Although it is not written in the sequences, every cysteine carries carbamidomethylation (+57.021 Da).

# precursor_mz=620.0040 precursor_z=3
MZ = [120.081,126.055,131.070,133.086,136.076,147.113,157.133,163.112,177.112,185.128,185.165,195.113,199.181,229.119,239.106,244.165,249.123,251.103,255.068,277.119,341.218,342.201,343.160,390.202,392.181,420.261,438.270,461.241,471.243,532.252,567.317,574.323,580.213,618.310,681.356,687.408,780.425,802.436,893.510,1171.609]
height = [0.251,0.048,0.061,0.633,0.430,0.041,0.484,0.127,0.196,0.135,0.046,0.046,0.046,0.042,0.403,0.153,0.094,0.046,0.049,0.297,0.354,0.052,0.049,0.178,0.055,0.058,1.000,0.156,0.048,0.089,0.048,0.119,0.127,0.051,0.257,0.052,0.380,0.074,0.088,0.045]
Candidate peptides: {"AIFELLDYIVNEPPPK": 0.99}
Elemental formula: C89H136N18O25
Calculated monoisotopic mass: 1856.9924 Da
Precursor error: -1.2 ppm
Cleavages seen: 13 of 15
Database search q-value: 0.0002
Neutral mass: 1856.990 Da
Peptide ends: one end was not made by the enzyme
Residues the ladder does not order: A1-I2, F3-E4
Ions assigned: [(120.081, "immonium F"), (136.076, "immonium Y"), (147.113, "y(1)+"), (157.133, "a(2)+"), (185.128, "b(2)+"), (195.113, "int(PP)"), (229.119, "int(LD)"), (244.165, "y(2)+"), (249.123, "int(FE-CO)"), (277.119, "int(FE)"), (341.218, "y(3)+"), (342.201, "int(LLD)"), (343.160, "int(VNE)"), (390.202, "int(IFE)"), (392.181, "int(LDY)"), (420.261, "y(4)-H2O+"), (438.270, "y(4)+"), (461.241, "b(4)+"), (471.243, "int(ELLD)"), (567.317, "y(5)+"), (574.323, "b(5)+"), (681.356, "y(6)+"), (687.408, "b(6)+"), (780.425, "y(7)+"), (802.436, "b(7)+"), (893.510, "y(8)+"), (1171.609, "y(10)+")]

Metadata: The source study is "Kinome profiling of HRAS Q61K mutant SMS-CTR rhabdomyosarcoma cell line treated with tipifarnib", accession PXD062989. Origin (species): Homo sapiens. The sample: strain: SMS-CTR; material: rhabdomyosarcoma cell line; genotype: HRAS Q61K mutant; extract: multiplexed kinase inhibitor bead enrichment. Protease: trypsin. Spectra were acquired by HCD fragmentation; the instrument was Q Exactive HF.